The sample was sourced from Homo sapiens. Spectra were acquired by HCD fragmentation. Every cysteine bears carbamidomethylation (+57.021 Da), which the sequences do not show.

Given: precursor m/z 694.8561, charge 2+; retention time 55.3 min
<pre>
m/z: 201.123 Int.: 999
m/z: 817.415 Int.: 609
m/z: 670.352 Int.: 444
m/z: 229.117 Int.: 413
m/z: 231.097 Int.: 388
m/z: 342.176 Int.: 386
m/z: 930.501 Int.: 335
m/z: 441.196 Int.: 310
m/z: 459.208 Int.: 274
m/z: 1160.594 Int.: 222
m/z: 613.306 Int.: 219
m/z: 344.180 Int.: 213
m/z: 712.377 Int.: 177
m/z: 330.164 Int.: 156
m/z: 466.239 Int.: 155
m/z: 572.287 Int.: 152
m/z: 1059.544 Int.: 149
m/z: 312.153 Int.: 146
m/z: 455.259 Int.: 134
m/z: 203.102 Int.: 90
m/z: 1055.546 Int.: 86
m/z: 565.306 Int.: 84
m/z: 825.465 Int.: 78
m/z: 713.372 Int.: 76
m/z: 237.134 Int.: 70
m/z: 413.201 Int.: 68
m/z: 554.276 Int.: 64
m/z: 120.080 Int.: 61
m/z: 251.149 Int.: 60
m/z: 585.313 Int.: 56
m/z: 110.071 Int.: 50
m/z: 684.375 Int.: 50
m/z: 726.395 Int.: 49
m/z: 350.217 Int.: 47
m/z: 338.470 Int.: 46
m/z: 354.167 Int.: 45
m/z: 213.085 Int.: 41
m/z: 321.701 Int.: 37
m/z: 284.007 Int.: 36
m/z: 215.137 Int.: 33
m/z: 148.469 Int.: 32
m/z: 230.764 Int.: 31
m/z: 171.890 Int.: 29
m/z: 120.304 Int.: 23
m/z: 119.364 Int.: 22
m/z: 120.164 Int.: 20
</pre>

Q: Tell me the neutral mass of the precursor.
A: Taking the proton mass 1.00728 off the m/z and then multiplying by 2 gives 1387.698 Da.

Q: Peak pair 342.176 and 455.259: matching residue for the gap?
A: gap=113.083; residue=leucine or isoleucine (L/I); residue mass=113.084

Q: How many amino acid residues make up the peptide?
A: 12 residues in total.

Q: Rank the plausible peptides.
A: DITELFSQLHVS (0.99)

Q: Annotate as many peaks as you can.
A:
ion	m/z
a2	201.123
y7	817.415
y6	670.352
b2	229.117
TE internal	231.097
y3	342.176
y8	930.501
b4-H2O	441.196
b4	459.208
y10	1160.594
ITE internal	344.180
b3	330.164
SQLH internal	466.239
b5	572.287
y9	1059.544
b3-H2O	312.153
y4	455.259
TE-CO internal	203.102
y5-H2O	565.306
HV internal	237.134
b5-H2O	554.276
immonium F	120.080
LH internal	251.149
immonium H	110.071
LHV internal	350.217
TE-H2O internal	213.085
IT internal	215.137